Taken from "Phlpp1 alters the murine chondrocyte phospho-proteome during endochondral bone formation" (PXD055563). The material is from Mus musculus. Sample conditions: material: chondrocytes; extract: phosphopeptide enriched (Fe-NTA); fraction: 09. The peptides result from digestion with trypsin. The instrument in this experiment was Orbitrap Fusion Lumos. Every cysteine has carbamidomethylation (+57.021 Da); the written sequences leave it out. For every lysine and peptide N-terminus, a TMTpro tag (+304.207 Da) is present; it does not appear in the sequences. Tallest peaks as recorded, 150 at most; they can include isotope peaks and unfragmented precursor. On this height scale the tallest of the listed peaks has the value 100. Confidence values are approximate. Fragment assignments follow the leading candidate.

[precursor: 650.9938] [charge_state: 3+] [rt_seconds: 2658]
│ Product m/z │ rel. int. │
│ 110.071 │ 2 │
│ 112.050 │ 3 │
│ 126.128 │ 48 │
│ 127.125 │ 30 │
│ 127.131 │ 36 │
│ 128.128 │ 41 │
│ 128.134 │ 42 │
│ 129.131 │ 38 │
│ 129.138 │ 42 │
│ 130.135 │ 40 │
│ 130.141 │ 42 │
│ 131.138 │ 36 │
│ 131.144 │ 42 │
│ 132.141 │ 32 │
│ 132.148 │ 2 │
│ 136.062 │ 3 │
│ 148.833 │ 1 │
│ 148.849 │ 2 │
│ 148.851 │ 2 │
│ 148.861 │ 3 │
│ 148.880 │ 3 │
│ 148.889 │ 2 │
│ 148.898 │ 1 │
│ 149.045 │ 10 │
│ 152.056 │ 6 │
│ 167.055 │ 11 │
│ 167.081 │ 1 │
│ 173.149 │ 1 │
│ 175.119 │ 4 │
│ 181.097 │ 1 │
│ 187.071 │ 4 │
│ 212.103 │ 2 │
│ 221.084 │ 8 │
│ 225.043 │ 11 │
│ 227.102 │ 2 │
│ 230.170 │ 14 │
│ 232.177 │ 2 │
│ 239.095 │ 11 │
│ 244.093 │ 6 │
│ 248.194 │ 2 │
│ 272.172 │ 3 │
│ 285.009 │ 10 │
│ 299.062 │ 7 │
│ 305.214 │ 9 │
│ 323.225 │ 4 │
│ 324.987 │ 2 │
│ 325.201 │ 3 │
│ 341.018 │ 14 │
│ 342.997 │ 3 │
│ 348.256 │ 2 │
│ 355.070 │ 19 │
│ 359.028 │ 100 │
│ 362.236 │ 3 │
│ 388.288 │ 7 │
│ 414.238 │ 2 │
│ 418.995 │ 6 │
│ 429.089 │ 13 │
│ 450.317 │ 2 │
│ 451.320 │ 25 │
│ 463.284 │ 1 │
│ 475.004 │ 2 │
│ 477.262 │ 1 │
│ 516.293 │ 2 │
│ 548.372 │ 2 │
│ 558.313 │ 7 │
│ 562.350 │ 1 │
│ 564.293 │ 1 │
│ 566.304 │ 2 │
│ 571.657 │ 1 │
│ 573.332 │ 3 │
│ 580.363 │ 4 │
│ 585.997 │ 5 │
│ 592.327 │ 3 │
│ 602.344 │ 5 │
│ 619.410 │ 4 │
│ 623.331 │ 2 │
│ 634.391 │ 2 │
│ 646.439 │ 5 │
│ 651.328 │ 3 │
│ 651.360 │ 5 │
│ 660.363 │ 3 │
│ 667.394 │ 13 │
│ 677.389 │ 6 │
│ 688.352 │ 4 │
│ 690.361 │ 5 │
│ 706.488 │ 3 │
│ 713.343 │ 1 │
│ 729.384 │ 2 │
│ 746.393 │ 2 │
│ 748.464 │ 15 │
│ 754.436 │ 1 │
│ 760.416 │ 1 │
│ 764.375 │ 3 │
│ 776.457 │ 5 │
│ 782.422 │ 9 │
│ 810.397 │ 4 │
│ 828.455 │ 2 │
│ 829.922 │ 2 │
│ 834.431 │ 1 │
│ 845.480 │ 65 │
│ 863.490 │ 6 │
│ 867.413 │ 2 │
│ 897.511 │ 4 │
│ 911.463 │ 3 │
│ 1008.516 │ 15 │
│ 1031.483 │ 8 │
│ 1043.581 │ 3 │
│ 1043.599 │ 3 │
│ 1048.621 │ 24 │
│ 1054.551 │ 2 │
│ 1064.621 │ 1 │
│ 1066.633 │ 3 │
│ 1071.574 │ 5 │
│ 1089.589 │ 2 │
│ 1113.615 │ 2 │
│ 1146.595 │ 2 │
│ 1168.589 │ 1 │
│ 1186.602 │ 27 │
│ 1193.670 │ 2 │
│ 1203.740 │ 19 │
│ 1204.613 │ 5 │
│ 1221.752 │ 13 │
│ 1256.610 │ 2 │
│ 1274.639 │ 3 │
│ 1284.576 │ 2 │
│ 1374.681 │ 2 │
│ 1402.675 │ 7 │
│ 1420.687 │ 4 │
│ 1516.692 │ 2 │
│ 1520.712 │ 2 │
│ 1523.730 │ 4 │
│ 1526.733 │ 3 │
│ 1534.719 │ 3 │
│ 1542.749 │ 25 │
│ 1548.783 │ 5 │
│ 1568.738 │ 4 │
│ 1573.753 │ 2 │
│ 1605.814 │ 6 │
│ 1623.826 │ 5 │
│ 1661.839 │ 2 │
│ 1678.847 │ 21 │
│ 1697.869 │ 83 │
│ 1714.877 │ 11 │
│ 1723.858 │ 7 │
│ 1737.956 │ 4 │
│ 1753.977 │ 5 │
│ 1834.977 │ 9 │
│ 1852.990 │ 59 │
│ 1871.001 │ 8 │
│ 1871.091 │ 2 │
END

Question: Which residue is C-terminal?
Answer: Residue: lysine (K).

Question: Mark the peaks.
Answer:
451.32,y1
580.36,y2
667.39,y3
782.42,y4
911.46,y5
1008.52,y6
677.39,b3
776.46,b4
1284.58,b8
562.35,y2-H2O
573.33,b2-NH3
660.36,b3-NH3
845.48,b5-H3PO4
1071.57,b7-H3PO4
1186.60,b8-H3PO4
1402.68,b10-H3PO4
748.46,a4
305.21,whole tag
126.13,reporter
127.13,reporter
127.13,reporter
128.13,reporter
128.13,reporter
129.13,reporter
129.14,reporter
130.14,reporter
130.14,reporter
131.14,reporter
131.14,reporter
132.14,reporter
132.15,reporter

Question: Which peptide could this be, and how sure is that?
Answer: RESVS(ph)PEDSEK (confidence 0.99)

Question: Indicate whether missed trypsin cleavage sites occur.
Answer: Uncut after R1; total 1.

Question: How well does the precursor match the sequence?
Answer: The m/z calculates to 650.9937, so the error is +0.2 ppm.

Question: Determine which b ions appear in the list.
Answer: b3, b4 and b8.

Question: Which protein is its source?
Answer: Replication factor C subunit 1 (Rfc1, P35601), residues 361 to 371.